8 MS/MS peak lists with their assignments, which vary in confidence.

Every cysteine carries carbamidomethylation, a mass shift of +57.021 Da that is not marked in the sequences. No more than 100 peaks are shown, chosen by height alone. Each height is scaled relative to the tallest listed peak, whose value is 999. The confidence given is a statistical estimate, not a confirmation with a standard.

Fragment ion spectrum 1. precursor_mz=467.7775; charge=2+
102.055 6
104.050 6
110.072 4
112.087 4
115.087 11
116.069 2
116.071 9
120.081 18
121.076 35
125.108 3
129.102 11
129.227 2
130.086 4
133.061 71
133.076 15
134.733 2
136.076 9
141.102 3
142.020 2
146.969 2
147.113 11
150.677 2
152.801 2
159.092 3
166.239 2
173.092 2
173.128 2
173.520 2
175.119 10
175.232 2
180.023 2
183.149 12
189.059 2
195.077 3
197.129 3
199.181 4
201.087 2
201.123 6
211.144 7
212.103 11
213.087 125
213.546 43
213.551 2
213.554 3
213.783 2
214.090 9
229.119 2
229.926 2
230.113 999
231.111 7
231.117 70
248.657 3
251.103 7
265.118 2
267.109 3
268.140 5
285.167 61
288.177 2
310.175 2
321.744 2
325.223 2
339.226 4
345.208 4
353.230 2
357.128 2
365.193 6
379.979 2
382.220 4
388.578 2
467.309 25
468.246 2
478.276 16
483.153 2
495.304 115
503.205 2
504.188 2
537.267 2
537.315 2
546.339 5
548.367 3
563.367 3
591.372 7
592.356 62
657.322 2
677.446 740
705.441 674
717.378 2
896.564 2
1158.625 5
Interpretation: AGRPIPIPN [almost certain]
Order not shown by the fragments: A1-R3
Fragment assignments:
Imm-R-NH3: 112.087
y1: 133.061
internal PI-CO: 183.149
internal PI: 211.144
y2-H2O: 212.103
y2-NH3: 213.087
y2: 230.113
y2+i: 231.117
b3-NH3: 268.140
b3: 285.167
b4-NH3: 365.193
b4: 382.220
a5: 467.309
b5-NH3: 478.276
b5: 495.304
b6: 592.356
a7: 677.446
b7: 705.441

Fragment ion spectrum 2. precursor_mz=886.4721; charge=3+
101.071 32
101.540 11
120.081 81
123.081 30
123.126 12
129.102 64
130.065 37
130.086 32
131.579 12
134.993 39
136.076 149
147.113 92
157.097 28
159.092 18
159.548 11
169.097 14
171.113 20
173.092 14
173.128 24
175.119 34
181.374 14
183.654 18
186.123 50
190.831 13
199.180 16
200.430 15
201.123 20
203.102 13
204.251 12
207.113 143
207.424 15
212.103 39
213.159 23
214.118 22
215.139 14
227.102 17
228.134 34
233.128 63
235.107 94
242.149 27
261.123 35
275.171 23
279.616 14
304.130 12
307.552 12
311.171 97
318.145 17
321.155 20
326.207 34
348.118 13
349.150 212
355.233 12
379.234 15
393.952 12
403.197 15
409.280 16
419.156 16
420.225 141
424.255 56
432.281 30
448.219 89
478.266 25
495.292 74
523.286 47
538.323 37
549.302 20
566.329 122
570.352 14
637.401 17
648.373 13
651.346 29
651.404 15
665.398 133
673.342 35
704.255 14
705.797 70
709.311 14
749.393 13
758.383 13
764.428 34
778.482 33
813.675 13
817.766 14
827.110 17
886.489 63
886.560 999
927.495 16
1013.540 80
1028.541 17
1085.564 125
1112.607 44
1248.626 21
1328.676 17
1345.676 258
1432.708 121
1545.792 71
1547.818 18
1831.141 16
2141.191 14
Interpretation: SFNVPNVLAAVISPCGTYLQTFQK picked at isotope +3 [highly likely]
Order not shown by the fragments: S1-F2, P5-V7, L8-A10, I12-C15, T21-F22
Fragment assignments:
Imm-Q: 101.071
Imm-F: 120.081
y1-H2O: 129.102
y1-NH3: 130.086
Imm-Y: 136.076
y1: 147.113
a2: 207.113
b2: 235.107
internal AAV: 242.149
y2: 275.171
internal NVP: 311.171
a3: 321.155
b3: 349.150
internal VLAA: 355.233
a4: 420.225
internal PNVL: 424.255
b4: 448.219
internal PNVLA: 495.292
y4: 523.286
internal PNVLAA: 566.329
y5: 651.346
b7: 758.383
y6: 764.428
y7: 927.495
b10: 1013.540
y8: 1028.541
y9: 1085.564
b11: 1112.607

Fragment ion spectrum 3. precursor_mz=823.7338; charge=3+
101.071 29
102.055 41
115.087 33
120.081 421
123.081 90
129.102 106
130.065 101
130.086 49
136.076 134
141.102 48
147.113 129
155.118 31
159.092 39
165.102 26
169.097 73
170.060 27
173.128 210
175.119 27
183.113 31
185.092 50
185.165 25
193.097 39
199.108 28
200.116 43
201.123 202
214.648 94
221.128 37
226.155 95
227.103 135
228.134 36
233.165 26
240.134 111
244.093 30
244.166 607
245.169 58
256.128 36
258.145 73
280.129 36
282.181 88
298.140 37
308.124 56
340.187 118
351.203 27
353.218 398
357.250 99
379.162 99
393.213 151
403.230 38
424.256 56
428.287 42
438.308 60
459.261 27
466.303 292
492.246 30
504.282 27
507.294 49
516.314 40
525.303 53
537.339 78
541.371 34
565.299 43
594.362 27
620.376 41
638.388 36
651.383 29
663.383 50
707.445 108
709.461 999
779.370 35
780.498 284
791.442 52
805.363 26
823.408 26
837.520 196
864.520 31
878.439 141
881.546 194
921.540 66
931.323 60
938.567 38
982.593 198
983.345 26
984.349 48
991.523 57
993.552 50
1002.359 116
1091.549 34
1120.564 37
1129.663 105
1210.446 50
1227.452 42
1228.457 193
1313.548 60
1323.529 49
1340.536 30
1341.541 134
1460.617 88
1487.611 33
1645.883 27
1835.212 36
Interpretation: ISGYADAAQAPELFTTAPALAIPK and an iron(III) ion in place of three protons (+52.911 Da), position not fixed by the fragments [highly likely]
Fragment assignments:
Imm-Q: 101.071
Imm-F: 120.081
y1-H2O: 129.102
y1-NH3: 130.086
Imm-Y: 136.076
internal AP-CO: 141.102
y1: 147.113
internal AP: 169.097
a2: 173.128
b2-H2O: 183.113
b2: 201.123
y4^2: 214.648
y2-H2O: 226.155
b3-H2O: 240.134
y2: 244.166
y2+i: 245.169
b3: 258.145
internal PAL: 282.181
internal SGY: 308.124
internal APAL: 353.218
y3: 357.250
internal SGYA: 379.162
y4: 428.287
internal PALAI: 466.303
b5: 492.246
y5: 541.371
y7: 709.461
y8: 780.498
y9-NH3: 864.520
y9: 881.546
y10: 982.593
y11: 1129.663
b12: 1227.452
b13: 1340.536
b14: 1487.611

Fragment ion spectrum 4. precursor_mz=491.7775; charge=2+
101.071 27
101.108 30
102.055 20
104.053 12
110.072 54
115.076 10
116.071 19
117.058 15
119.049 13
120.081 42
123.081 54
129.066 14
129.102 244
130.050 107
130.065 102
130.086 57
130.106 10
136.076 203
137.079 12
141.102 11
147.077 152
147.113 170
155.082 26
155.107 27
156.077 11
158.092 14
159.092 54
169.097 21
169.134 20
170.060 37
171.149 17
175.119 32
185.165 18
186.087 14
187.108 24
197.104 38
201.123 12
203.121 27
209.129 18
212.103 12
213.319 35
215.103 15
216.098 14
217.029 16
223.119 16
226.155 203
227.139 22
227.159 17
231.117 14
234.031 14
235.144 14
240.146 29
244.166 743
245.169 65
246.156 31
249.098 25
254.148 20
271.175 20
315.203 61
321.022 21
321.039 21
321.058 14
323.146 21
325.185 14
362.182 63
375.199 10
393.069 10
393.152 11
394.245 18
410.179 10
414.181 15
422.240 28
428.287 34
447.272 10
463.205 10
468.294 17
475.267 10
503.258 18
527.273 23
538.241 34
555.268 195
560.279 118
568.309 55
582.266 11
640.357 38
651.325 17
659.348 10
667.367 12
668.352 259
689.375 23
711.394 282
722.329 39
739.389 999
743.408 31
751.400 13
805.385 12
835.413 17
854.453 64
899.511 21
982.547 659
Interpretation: [Delta:H(2)C(2)]-GRWELAPK [more likely than not]
Fragment assignments:
Imm-K: 101.108
Imm-E: 102.055
y1-H2O: 129.102
y1-NH3: 130.086
internal AP-CO: 141.102
y1: 147.113
Imm-W: 159.092
internal AP: 169.097
b2-NH3: 223.119
y2-H2O: 226.155
y2-NH3: 227.139
y2-H2O+i: 227.159
b2: 240.146
y2: 244.166
y2+i: 245.169
y3: 315.203
y4: 428.287
a4: 527.273
b4-NH3: 538.241
b4: 555.268
a5: 640.357
b5-NH3: 651.325
b5: 668.352
a6: 711.394
b6: 739.389
y6: 743.408
y7: 899.511
p: 982.547

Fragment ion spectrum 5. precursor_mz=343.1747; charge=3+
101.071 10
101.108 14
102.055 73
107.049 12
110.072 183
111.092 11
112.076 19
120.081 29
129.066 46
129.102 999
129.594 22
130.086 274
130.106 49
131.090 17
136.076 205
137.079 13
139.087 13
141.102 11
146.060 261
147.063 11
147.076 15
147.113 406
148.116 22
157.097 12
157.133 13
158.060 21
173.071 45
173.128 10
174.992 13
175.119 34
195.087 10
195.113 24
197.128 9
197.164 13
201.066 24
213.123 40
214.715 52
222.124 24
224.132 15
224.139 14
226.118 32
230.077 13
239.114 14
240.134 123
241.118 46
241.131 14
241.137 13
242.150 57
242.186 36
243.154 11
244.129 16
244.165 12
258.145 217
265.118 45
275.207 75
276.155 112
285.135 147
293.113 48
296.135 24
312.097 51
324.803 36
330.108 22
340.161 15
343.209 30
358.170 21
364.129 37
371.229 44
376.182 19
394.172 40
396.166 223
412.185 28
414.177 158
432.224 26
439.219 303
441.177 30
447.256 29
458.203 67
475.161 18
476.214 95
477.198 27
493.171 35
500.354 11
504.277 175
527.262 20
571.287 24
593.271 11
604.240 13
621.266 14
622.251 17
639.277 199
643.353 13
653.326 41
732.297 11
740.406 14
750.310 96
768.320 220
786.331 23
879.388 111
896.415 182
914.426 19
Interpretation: KLEW[Dioxidation]YEK [highly likely]
Order not shown by the fragments: K1-L2
Fragment assignments:
a1: 101.108
Imm-E: 102.055
y1-H2O: 129.102
y1-NH3: 130.086
y1-H2O+i: 130.106
y1-NH3+i: 131.090
Imm-Y: 136.076
Imm-Y+i: 137.079
y1: 147.113
y1+i: 148.116
b2: 242.186
y2-H2O: 258.145
y2: 276.155
b3: 371.229
y3: 439.219
b4-H2O: 571.287
y4-H2O: 639.277
y5-H2O: 768.320
y5: 786.331

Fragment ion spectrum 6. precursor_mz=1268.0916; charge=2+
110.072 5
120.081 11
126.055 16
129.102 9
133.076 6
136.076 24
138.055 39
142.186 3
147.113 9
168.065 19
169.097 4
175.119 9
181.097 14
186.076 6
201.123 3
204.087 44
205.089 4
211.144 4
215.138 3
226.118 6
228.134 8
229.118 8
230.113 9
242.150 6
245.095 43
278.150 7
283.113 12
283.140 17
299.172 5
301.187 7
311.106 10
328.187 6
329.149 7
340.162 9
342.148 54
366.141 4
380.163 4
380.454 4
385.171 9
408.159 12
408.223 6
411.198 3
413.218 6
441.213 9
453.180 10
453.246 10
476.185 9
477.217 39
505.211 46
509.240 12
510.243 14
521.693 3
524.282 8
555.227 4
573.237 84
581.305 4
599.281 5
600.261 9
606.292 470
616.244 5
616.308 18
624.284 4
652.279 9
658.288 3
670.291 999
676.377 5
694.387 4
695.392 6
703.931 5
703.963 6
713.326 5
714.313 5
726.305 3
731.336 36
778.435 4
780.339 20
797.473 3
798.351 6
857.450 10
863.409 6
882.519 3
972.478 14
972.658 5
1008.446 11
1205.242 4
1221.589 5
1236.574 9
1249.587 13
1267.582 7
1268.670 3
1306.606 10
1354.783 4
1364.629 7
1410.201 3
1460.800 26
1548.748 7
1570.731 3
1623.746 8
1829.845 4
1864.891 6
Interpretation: IGAPGQGIYDGGYGGIASTQPPM[Oxidation]YF picked at isotope +2 [about even]
Fragment assignments:
Imm-F: 120.081
Imm-Y: 136.076
internal AP: 169.097
internal QP: 226.118
internal GGI: 228.134
internal TQ: 230.113
b3: 242.150
internal PM[Oxidation]: 245.095
internal M[Oxidation]Y-CO: 283.113
internal PGQ: 283.140
internal QGI: 299.172
internal M[Oxidation]Y: 311.106
y2: 329.149
internal PGQG: 340.162
internal PPM[Oxidation]: 342.148
internal PM[Oxidation]Y: 408.159
internal PGQGI: 453.246
y3: 476.185
internal PPM[Oxidation]Y: 505.211
y4-CH4SO: 509.240
y4-CH4SO+i: 510.243
b6: 524.282
y4-H2O: 555.227
y4: 573.237
b7: 581.305
y5-CH4SO: 606.292
internal PGQGIY: 616.308
y5: 670.291
b8-H2O: 676.377
b8: 694.387
b8+i: 695.392
y6: 798.351
b9: 857.450
b10: 972.478
a13: 1221.589
b13: 1249.587
b14: 1306.606

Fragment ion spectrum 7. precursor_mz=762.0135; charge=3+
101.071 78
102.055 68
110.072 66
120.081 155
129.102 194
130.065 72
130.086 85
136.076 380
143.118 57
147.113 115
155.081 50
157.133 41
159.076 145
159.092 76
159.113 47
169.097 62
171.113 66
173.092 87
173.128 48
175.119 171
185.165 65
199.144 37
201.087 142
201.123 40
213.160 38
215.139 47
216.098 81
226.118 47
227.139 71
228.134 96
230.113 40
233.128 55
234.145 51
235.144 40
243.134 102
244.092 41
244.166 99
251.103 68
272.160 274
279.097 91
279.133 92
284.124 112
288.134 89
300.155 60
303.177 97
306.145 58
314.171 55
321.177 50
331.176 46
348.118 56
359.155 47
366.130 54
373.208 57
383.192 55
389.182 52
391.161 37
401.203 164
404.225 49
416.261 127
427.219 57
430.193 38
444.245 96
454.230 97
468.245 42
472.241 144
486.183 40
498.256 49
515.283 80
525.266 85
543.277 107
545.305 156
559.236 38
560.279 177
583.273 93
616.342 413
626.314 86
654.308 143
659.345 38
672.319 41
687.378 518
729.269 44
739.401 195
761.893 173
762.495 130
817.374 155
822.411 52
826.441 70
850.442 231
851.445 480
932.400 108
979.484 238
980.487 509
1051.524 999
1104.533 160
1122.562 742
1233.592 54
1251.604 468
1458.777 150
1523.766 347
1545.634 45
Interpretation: APISQ[Deamidated]QLPGESDQDYADFSSK [more likely than not]; alternatively APISQQ[Deamidated]LPGESDQDYADFSSK [less likely]
These differ only in where the modification sits.
Fragment assignments for the first candidate:
Imm-Q: 101.071
Imm-E: 102.055
Imm-F: 120.081
y1-H2O: 129.102
y1-NH3: 130.086
Imm-Y: 136.076
y1: 147.113
b2: 169.097
y2: 234.145
y3: 321.177
y4: 468.245
b5: 498.256
y5: 583.273
b6: 626.314
y6: 654.308
b7: 739.401
y7: 817.374
y8: 932.400
y14: 1545.634

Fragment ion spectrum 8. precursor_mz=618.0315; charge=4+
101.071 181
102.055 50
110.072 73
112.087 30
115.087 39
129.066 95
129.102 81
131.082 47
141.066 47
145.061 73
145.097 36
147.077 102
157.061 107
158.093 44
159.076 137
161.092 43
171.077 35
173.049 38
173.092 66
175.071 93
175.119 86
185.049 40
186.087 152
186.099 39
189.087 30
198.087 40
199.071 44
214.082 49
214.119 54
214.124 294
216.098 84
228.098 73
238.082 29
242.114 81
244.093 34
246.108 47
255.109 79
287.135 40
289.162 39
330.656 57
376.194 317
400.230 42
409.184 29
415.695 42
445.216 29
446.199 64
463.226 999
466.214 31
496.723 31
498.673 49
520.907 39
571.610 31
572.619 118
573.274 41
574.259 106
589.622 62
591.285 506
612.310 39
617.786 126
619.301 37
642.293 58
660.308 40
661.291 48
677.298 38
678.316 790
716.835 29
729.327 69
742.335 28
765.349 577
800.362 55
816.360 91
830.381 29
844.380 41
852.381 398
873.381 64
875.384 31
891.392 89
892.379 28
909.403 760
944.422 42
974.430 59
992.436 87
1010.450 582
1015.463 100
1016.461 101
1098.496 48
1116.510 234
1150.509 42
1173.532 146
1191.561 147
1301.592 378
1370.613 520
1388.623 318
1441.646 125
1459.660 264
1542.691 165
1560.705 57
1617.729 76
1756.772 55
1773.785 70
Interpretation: DKRPDM[Oxidation]ANATGQSATGSSSQSSNR [more likely than not]
Fragment assignments:
Imm-Q: 101.071
Imm-R-NH3: 112.087
internal TG-CO: 131.082
internal TG-H2O: 141.066
internal GS: 145.061
internal AT-CO: 145.097
internal SS-CO: 147.077
internal SS-H2O: 157.061
y1-NH3: 158.093
internal TG: 159.076
internal AT: 173.092
internal SS: 175.071
y1: 175.119
internal AN: 186.087
internal QS-H2O: 198.087
internal QS: 216.098
internal TGS-H2O: 228.098
internal TGS: 246.108
internal NAT: 287.135
y2: 289.162
y6-H2O^2: 330.656
y3: 376.194
b3: 400.230
b7^2: 415.695
y4-H2O: 445.216
y4-NH3: 446.199
y4: 463.226
y10-H2O^2: 496.723
b15^3: 520.907
y5-H2O: 573.274
y5-NH3: 574.259
y5: 591.285
b5: 612.310
b12-H2O^2: 642.293
y6-H2O: 660.308
y6-NH3: 661.291
y14^2: 677.298
y6: 678.316
y7: 765.349
b16-H2O^2: 800.362
b7: 830.381
y8: 852.381
y9-H2O: 891.392
y9-NH3: 892.379
y9: 909.403
b8: 944.422
y10-H2O: 992.436
y10: 1010.450
b9: 1015.463
b9+i: 1016.461
b10-H2O: 1098.496
b10: 1116.510
y12-H2O: 1150.509
b11: 1173.532
b12: 1301.592
b13-H2O: 1370.613
b13: 1388.623
b14-H2O: 1441.646
b14: 1459.660
b15-H2O: 1542.691
b15: 1560.705
b16: 1617.729
b18-H2O: 1773.785

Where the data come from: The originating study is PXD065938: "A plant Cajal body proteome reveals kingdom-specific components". The origin of the sample is Nicotiana benthamiana. Proteins were proteolysed with trypsin. The peak lists were processed by MaxQuant, which moves fragments of known charge to their 1+ m/z.